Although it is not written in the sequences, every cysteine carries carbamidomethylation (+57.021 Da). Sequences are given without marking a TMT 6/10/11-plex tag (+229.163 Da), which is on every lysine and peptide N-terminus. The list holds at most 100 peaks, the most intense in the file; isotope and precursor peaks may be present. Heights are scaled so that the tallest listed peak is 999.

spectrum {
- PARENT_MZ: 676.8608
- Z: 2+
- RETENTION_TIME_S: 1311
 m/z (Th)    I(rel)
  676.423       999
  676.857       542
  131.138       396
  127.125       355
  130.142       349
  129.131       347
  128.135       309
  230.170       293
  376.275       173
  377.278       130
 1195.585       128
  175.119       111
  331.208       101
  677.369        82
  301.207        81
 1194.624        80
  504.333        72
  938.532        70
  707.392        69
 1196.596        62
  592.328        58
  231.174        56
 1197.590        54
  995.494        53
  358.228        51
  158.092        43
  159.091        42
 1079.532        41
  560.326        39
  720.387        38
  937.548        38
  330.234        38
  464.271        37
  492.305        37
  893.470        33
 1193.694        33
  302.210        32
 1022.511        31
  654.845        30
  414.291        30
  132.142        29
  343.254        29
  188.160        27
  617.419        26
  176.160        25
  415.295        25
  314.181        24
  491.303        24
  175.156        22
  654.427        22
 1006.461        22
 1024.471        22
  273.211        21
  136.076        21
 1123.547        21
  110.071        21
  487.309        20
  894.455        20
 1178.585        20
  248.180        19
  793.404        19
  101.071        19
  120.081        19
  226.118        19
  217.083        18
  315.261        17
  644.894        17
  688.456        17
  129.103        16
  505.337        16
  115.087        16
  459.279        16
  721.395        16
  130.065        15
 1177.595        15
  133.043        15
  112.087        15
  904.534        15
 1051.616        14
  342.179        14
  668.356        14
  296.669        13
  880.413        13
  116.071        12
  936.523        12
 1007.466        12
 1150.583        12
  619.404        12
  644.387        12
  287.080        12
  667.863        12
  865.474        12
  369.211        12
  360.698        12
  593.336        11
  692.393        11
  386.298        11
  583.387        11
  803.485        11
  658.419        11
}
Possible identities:
  QTTFWEGVR (very high)
Formula: C59[13C]4H94N15[15N]O17
Explained intensity: 53%
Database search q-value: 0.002
Taxon: Gallus gallus
Precursor neutral mass: 1351.707 Da
Cleavage: one end was not made by the enzyme
Stretches of unproven order: none
Fragment assignments: imm Q at 101.071 | imm R-NH3 at 112.087 | imm F at 120.081 | reporter at 127.125 | reporter at 128.135 | reporter at 129.131 | reporter at 130.142 | reporter at 131.138 | reporter 13C at 132.142 | y1-NH3 at 158.092 | imm W at 159.091 | y1 at 175.119 | intact tag at 230.170 | intact tag 13C at 231.174 | y3-NH3 at 314.181 | a1 at 330.234 | y3 at 331.208 | b1 at 358.228 | b2 at 459.279 | b3 at 560.326 | p-H2O 2+ at 667.863 | p-NH3 2+ at 668.356 | p 2+ at 676.857 | b4 at 707.392 | y6 at 793.404 | a5 at 865.474 | b5 at 893.470 | y7 at 894.455 | y8 at 995.494 | b6 at 1022.511 | b7 at 1079.532 | b8 at 1178.585

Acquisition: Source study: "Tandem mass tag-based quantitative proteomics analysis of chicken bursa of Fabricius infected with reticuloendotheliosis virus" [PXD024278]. Origin (species): Gallus gallus. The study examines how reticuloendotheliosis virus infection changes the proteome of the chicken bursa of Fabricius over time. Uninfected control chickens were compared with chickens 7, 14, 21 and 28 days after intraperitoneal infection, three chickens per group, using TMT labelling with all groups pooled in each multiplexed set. Recorded for this sample: strain: specific-pathogen-free chicken; material: bursa of Fabricius; fraction: 5. The proteins were cleaved with trypsin. The measurements used Q Exactive Plus as the mass spectrometer and HCD for fragmentation.